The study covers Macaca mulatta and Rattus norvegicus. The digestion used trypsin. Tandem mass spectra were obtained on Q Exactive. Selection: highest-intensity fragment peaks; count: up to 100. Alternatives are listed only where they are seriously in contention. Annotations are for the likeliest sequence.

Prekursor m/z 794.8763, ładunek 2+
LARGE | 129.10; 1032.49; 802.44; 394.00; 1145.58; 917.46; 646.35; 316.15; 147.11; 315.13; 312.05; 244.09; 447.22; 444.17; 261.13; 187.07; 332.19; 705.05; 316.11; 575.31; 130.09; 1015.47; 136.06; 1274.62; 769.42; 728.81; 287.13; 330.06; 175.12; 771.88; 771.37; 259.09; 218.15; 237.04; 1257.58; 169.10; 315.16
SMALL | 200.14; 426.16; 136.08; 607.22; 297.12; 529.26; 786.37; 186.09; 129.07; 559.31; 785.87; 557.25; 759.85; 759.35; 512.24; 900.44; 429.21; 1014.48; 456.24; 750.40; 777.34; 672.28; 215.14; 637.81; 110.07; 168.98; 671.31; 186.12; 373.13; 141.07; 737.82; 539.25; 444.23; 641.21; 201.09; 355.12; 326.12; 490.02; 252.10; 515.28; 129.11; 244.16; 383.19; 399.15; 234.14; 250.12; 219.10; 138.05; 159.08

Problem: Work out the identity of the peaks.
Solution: y1+ 147.11 | y2+ 218.15 | y3+ 332.19 | y4+ 447.22 | y5+ 575.31 | y6+ 646.35 | y8+ 802.44 | y9+ 917.46 | y10+ 1032.49 | y11+ 1145.58 | y12+ 1274.62 | y12++ 637.81 | y15++ 759.35 | b2+ 129.07 | b3+ 186.09 | b4+ 315.13 | b5+ 444.17 | b6+ 557.25 | b7+ 672.28 | y1-H2O+ 129.10 | y1-NH3+ 130.09 | y2-H2O+ 200.14 | y3-NH3+ 315.16 | y4-H2O+ 429.21 | y9-NH3+ 900.44 | y10-H2O+ 1014.48 | y10-NH3+ 1015.47 | b4-H2O+ 297.12 | b5-H2O+ 426.16 | b6-H2O+ 539.25 | a4+ 287.13 | a6+ 529.26 | prec-H2O++ 785.87 | GE-CO internal 159.08 | GE internal 187.07 | GGE internal 244.09 | EE internal 259.09 | GEE internal 316.11 | GGEE internal 373.13 | y15++ iso1 759.85 | prec-H2O++ iso1 786.37

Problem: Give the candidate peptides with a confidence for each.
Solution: AGGEELDDGVAKDNAK [almost certain, 99%]

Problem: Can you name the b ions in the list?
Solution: b2, b3, b4, b5, b6 and b7.

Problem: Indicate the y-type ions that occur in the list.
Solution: y1, y2, y3, y4, y5, y6, y8, y9, y10, y11, y12 and y15.

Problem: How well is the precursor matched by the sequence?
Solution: Theoretical m/z = 794.8761, thus error = +0.3 ppm.